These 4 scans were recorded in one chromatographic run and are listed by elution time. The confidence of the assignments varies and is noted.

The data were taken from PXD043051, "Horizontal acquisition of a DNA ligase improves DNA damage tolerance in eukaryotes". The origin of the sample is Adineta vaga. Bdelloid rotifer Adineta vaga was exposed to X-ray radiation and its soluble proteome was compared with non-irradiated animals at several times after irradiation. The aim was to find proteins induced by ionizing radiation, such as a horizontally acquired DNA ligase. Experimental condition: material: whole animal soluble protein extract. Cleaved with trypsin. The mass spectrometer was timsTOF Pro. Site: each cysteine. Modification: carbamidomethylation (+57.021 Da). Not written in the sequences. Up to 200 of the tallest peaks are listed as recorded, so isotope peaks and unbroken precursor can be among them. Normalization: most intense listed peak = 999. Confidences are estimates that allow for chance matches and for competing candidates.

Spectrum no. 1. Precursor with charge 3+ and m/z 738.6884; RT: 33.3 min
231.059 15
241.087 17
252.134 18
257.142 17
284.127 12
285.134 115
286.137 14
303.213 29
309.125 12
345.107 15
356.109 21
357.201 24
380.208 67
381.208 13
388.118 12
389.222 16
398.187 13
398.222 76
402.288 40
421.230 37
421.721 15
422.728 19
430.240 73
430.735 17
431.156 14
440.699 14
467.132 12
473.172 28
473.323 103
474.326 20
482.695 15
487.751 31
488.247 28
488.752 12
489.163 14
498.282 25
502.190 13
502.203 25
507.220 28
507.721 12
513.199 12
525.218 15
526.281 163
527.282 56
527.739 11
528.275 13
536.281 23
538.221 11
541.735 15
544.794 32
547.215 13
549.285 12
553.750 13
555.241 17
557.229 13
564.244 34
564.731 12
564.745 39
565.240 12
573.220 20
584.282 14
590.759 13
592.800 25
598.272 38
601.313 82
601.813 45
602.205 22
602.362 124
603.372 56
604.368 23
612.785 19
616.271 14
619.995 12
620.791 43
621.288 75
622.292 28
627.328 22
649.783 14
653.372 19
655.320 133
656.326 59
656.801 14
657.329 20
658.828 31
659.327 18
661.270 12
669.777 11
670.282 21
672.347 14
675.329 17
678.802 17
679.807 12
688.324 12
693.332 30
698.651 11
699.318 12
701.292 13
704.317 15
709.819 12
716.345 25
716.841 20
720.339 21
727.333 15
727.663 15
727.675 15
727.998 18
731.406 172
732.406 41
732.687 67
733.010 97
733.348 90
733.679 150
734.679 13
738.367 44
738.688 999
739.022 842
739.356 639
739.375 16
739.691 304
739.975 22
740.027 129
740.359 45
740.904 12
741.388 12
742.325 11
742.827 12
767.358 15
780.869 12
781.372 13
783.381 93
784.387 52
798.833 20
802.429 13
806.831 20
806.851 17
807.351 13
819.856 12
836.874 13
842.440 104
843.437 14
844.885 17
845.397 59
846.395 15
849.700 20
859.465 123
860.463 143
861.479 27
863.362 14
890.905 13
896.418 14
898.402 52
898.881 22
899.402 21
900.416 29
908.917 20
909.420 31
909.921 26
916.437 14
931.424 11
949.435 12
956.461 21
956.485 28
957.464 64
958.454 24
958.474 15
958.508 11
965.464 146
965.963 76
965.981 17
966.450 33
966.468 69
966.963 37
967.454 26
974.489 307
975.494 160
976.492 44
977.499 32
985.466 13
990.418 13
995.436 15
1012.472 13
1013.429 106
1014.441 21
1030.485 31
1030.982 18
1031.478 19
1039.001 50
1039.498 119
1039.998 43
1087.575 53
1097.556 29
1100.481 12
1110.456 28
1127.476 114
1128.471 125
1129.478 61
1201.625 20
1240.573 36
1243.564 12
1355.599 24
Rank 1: no reliable match
Measured neutral mass: 2213.043 Da

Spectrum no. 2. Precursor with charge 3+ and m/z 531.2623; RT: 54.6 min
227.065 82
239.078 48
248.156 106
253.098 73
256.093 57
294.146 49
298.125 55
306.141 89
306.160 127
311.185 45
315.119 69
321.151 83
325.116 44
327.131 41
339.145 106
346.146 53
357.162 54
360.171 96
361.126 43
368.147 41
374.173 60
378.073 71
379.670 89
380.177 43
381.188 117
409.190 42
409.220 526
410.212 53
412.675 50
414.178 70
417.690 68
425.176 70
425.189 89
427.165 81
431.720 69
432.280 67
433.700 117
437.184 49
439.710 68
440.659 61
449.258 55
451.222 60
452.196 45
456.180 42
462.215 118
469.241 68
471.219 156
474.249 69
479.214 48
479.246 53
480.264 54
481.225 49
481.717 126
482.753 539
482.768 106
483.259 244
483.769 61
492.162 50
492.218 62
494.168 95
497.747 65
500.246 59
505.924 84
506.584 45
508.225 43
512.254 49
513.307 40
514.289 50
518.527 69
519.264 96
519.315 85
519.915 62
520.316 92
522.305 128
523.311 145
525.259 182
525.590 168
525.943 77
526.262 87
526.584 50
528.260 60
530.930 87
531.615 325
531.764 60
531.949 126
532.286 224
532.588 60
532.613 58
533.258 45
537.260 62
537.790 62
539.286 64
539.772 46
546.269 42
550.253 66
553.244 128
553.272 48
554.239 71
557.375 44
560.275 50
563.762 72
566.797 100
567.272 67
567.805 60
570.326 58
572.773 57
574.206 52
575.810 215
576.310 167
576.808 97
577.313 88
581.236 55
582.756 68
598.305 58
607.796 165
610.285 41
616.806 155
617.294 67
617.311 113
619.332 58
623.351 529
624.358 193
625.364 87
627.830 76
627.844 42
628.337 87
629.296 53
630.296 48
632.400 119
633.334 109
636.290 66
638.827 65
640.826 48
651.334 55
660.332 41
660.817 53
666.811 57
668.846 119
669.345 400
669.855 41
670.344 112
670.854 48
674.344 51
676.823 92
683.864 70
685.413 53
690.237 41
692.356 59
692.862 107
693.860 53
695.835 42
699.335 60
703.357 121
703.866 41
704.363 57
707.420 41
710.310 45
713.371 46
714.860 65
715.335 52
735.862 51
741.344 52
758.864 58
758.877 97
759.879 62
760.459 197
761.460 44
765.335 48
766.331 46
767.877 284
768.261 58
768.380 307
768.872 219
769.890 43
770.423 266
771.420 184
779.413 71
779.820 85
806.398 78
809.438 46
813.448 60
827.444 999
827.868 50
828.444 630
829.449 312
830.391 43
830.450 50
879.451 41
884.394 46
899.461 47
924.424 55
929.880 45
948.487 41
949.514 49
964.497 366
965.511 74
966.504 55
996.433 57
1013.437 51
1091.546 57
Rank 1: GQ[Ammonia-loss]SWSVHGFTIAYR (prob. 0.70)
Measured neutral mass: 1590.765 Da
Fragment matches:
* 827.444 = y7
* 828.444 = y7 isotope
* 482.753 = y8^2+
* 623.351 = y5
* 409.220 = y3
* 964.497 = y8
* 829.449 = y7 2nd isotope
* 768.380 = y13^2+ isotope
* 767.877 = y13^2+
* 770.423 = y6
* 483.259 = y8^2+ isotope
* 575.810 = y10^2+
* 624.358 = y5 isotope
* 771.420 = y6 isotope
* 525.259 = prec-18^3+
* 525.590 = prec-18^3+ isotope
* 576.310 = y10^2+ isotope
* 522.305 = y4
* 703.357 = y12-18^2+
* 668.846 = y11^2+
* 381.188 = int. SVHG
* 566.797 = y10-18^2+
* 576.808 = y10^2+ 2nd isotope
* 577.313 = y10^2+ 3rd isotope
* 625.364 = y5 2nd isotope
* 321.151 = y2-17
* 758.864 = y13-18^2+
* 256.093 = b3
* 830.450 = y7 3rd isotope
* 512.254 = y13^3+
* 765.335 = b7
* 766.331 = b7 isotope
* 809.438 = y7-18
* 660.332 = y11-17^2+

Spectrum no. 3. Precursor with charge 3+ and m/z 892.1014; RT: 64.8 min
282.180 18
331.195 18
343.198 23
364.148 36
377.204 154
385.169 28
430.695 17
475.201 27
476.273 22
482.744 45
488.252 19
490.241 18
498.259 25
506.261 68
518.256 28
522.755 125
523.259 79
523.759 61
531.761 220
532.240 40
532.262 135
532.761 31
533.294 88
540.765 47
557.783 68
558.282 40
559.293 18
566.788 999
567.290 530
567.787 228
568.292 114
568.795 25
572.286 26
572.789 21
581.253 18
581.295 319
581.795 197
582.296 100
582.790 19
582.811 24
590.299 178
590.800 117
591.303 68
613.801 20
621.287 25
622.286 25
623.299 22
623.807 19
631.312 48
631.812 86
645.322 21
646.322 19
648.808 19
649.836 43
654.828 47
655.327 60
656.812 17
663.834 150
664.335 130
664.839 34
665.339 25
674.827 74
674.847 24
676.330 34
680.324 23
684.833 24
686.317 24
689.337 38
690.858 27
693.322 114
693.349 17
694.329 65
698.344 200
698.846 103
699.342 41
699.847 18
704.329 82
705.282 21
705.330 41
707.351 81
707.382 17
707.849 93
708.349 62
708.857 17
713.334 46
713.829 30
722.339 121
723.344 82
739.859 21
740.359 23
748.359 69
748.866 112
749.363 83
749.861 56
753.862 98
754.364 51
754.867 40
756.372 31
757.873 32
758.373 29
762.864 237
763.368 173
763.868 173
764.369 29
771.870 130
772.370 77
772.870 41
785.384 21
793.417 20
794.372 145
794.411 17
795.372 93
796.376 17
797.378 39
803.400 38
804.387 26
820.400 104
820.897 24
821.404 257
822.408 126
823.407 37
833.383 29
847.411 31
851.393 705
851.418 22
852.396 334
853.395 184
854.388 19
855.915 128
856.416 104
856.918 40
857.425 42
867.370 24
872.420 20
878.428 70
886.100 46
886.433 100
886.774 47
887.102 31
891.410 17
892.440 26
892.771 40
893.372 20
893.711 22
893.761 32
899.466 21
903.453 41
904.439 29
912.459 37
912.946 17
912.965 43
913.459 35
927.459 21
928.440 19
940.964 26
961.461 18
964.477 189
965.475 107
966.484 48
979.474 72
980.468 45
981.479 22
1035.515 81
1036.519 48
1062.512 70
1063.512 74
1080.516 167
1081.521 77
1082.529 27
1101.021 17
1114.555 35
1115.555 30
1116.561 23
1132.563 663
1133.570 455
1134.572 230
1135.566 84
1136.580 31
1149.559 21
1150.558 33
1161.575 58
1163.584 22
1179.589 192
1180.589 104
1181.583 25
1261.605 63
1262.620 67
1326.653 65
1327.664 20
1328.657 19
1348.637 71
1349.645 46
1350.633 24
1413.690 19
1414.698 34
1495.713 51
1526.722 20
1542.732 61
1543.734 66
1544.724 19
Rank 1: KVDYATVGT[Formyl]TVFSEPSIGTCGVTEK (prob. 0.10); KVDYATVGTT[Formyl]VFSEPSIGTCGVTEK (prob. 0.10); KVDYAT[Formyl]VGTTVFSEPSIGTCGVTEK (prob. 0.10)
The doubt is over which residue is modified.
Measured neutral mass: 2673.282 Da
Fragment matches (best match):
* 851.393 = y8
* 852.396 = y8 isotope
* 964.477 = y9
* 853.395 = y8 2nd isotope
* 377.204 = y3
* 794.372 = y7
* 855.915 = b16^2+
* 693.322 = y6
* 965.475 = y9 isotope
* 856.416 = b16^2+ isotope
* 886.433 = prec-17^3+
* 795.372 = y7 isotope
* 533.294 = y5
* 1062.512 = b20-18^2+
* 506.261 = b4
* 694.329 = y6 isotope
* 966.484 = y9 2nd isotope
* 886.774 = prec-17^3+ isotope
* 886.100 = prec-18^3+
* 482.744 = y9^2+
* 912.965 = b17^2+ isotope
* 857.425 = b16^2+ 3rd isotope
* 903.453 = b17-18^2+
* 856.918 = b16^2+ 2nd isotope
* 797.378 = y15-17^2+
* 803.400 = b15-18^2+
* 912.459 = b17^2+
* 364.148 = int. FSE
* 913.459 = b17^2+ 2nd isotope
* 847.411 = b16-17^2+
* 887.102 = prec-17^3+ 2nd isotope
* 833.383 = y8-18
* 940.964 = b18^2+
* 343.198 = b3
* 476.273 = y4
* 1163.584 = b11
* 1149.559 = b22^2+
* 1526.722 = b14
* 488.252 = b4-18
* 559.293 = b5-18
* 796.376 = y7 2nd isotope

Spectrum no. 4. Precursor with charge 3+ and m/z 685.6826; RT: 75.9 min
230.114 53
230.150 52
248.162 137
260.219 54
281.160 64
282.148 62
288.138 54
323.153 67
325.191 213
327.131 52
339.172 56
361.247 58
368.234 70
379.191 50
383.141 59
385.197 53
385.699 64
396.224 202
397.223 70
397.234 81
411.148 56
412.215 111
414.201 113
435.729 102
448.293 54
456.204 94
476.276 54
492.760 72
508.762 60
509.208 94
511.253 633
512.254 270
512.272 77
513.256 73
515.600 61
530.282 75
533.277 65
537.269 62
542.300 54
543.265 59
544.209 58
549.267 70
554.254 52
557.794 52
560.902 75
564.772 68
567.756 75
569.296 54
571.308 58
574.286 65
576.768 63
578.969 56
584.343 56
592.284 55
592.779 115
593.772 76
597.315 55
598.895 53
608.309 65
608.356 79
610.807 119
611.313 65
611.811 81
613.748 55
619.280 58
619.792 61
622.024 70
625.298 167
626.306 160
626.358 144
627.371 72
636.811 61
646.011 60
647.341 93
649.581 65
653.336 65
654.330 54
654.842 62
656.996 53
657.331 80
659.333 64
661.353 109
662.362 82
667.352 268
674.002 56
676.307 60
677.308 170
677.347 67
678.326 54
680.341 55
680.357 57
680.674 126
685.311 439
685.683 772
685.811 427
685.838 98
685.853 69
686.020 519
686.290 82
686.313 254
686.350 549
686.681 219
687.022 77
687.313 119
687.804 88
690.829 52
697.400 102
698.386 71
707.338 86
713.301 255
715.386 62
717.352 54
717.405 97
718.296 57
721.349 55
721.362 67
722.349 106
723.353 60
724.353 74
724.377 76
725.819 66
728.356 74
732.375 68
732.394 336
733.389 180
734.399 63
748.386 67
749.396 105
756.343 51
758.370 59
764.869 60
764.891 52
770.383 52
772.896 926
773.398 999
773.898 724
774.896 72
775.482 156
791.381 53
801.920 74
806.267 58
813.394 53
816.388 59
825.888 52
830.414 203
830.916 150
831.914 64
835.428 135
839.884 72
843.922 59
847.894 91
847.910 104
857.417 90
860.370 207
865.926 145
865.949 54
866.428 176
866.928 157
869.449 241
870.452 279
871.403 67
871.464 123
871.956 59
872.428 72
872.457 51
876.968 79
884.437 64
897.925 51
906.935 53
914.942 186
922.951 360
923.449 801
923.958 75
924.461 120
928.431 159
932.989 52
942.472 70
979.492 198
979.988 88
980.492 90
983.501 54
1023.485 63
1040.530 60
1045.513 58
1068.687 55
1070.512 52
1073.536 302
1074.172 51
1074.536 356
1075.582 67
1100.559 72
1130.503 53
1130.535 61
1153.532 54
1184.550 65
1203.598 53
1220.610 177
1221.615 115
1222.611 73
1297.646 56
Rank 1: PLNADPNIFGFHANADITK (prob. 0.99)
Calculated mass: 2054.0221 Da
Mass error: +1.9 ppm
Measured neutral mass: 2054.026 Da
Order not shown by the fragments: N14-A15, T18-K19
Fragment matches:
* 773.398 = y14^2+ isotope
* 772.896 = y14^2+
* 685.683 = prec^3+
* 773.898 = y14^2+ 2nd isotope
* 511.253 = b5
* 922.951 = y17^2+
* 1074.536 = y10 isotope
* 732.394 = y7
* 1073.536 = y10
* 512.254 = b5 isotope
* 667.352 = y12^2+
* 869.449 = y8
* 325.191 = b3
* 830.414 = y15^2+
* 396.224 = b4
* 979.492 = y18^2+
* 1220.610 = y11
* 866.428 = y16^2+ isotope
* 866.928 = y16^2+ 2nd isotope
* 830.916 = y15^2+ isotope
* 865.926 = y16^2+
* 248.162 = y2
* 835.428 = b8
* 610.807 = y11^2+
* 1221.615 = y11 isotope
* 414.201 = int. LNAD
* 661.353 = y6
* 722.349 = b7
* 847.894 = b16^2+
* 857.417 = y16-17^2+
* 980.492 = y18^2+ 2nd isotope
* 979.988 = y18^2+ isotope
* 662.362 = y6 isotope
* 611.811 = y11^2+ 2nd isotope
* 724.377 = y13^2+
* 530.282 = y5-17
* 513.256 = b5 2nd isotope
* 1222.611 = y11 2nd isotope
* 397.223 = b4 isotope
* 608.309 = b6
* 653.336 = b12-18^2+
* 611.313 = y11^2+ isotope
* 537.269 = y10^2+
* 508.762 = y9^2+
* 723.353 = b7 isotope
* 361.247 = y3
* 476.276 = y4
* 1203.598 = y11-17
* 230.150 = y2-18
* 327.131 = int. DPN
* 379.191 = b4-17